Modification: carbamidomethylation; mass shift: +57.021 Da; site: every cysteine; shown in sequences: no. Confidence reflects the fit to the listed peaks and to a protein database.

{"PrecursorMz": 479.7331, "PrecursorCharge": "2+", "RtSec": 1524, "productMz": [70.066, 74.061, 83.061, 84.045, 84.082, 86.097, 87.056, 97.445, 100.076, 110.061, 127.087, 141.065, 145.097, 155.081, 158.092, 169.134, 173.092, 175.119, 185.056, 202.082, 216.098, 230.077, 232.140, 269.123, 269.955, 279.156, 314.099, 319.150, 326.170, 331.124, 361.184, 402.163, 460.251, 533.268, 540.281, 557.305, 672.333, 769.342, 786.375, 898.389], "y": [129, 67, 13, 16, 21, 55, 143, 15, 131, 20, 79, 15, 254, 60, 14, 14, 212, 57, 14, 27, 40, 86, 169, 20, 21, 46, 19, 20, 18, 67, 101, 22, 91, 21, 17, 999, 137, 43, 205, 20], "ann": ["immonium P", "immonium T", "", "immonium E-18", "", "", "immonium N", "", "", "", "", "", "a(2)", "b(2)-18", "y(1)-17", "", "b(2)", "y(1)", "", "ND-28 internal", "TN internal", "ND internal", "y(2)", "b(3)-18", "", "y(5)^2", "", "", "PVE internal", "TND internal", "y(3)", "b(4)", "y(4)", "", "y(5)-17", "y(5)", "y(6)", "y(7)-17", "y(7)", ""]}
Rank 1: ATNDPVEGR
Estimated probability: 99%
PTMs: none; Molecular formula: C38H63N13O16; Intensity explained: 86%; Cleavages seen: 7 of 8; Protein's organism: Plasmodium berghei; Residues the ladder does not order: A1-T2

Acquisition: Digest: trypsin. The mass spectrometer used for acquisition was Q Exactive Plus.